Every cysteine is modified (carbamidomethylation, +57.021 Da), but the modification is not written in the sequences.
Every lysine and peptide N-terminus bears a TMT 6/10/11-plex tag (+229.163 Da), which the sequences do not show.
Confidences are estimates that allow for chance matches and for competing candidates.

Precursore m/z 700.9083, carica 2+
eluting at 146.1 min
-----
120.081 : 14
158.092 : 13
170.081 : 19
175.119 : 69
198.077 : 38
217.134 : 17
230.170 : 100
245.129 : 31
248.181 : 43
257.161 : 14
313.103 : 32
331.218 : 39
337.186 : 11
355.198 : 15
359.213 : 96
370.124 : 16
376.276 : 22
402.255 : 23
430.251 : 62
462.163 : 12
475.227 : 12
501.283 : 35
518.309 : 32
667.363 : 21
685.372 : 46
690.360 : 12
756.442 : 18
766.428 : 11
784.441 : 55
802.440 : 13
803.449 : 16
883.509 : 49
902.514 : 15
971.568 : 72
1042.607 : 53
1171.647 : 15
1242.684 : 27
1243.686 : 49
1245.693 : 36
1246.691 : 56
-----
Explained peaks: 120.08 Imm-F, 158.09 y(1)-NH3, 175.12 y(1), 217.13 int(PF-CO), 230.17 tag ion, 245.13 int(PF), 257.16 y(2)-NH3, 331.22 a(1), 355.20 int(PASV), 359.21 b(1), 402.26 a(2), 430.25 b(2), 501.28 y(4)-NH3, 518.31 y(4), 667.36 b(5)-H2O, 685.37 b(5), 756.44 a(6), 766.43 b(6)-H2O, 784.44 b(6), 883.51 b(7), 971.57 y(9), 1042.61 y(10)
Likeliest peptide: EAPASVVPFVR, 99%
Molecular formula: C62[13C]4H106N15[15N]O17
Calculated monoisotopic mass: 1399.8026 Da
Mass error: -0.4 ppm
Intensity explained: 67%
Bonds covered: 6 of 10
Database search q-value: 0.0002
Species: Homo sapiens

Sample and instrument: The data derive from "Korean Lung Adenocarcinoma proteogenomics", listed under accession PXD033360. Sampled organism(s): Homo sapiens. Experimental condition: material: lung tissue; clinical group: never-smoker lung adenocarcinoma without EGFR or ALK alteration; extract: tryptic peptides, high-pH reversed-phase fraction, global proteome; fraction: 19. The peptides result from digestion with trypsin. Mass spectrometer Q Exactive, fragmentation HCD.